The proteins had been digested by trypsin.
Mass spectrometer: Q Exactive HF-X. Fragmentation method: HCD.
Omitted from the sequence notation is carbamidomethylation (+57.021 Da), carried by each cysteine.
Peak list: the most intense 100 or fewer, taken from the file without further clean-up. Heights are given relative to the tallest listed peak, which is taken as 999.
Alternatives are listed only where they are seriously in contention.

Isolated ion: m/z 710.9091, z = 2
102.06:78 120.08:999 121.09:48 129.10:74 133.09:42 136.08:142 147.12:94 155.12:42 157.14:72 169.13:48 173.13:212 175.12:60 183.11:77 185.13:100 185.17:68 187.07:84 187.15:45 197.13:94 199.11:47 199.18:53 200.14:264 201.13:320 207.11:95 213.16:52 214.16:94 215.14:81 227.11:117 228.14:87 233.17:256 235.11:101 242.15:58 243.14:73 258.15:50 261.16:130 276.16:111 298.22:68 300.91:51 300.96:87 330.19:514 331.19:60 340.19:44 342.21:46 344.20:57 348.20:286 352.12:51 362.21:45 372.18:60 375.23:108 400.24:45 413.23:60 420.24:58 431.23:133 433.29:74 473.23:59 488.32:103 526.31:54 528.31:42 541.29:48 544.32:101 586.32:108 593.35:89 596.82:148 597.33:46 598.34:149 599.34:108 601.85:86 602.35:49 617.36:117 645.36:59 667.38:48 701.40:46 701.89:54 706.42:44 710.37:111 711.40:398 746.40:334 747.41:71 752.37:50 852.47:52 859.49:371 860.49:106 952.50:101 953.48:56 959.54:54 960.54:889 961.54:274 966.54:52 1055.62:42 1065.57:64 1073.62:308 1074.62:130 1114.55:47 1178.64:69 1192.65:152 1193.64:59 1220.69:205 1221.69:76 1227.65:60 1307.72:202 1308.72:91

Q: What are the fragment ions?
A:
102.06  E immonium
120.08  F immonium
121.09  F immonium M+1
129.10  y1-H2O
147.12  y1
173.13  a2
183.11  b2-H2O
185.17  int LV-CO
187.15  int LT-CO
197.13  int LT-H2O
201.13  b2
207.11  int SF-CO
213.16  int LV
215.14  int LT
233.17  int FL-CO
235.11  int SF
243.14  int IE
258.15  y2-H2O
261.16  int FL
276.16  y2
330.19  b3-H2O
331.19  b3-H2O M+1
342.21  int ELV
348.20  b3
362.21  int FLT
372.18  int IEE
375.23  y3
473.23  int TIEE
488.32  y4
528.31  y9-H2O^2+
544.32  b5-H2O
601.85  y10-H2O^2+
602.35  y10-H2O^2+ M+1
617.36  y5
645.36  y11-H2O^2+
746.40  y6
747.41  y6 M+1
859.49  y7
860.49  y7 M+1
960.54  y8
961.54  y8 M+1
1055.62  y9-H2O
1073.62  y9
1074.62  y9 M+1
1220.69  y10
1221.69  y10 M+1
1307.72  y11
1308.72  y11 M+1

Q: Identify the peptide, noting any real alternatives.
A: ISFLTIEELVEK
Reliability: 99%

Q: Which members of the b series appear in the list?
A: b2 and b3.

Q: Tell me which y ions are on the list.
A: y1, y2, y3, y4, y5, y6, y7, y8, y9, y10 and y11.

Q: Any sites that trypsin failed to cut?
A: Zero missed sites.

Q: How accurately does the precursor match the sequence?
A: Expected m/z 710.9003; deviation +12.3 ppm.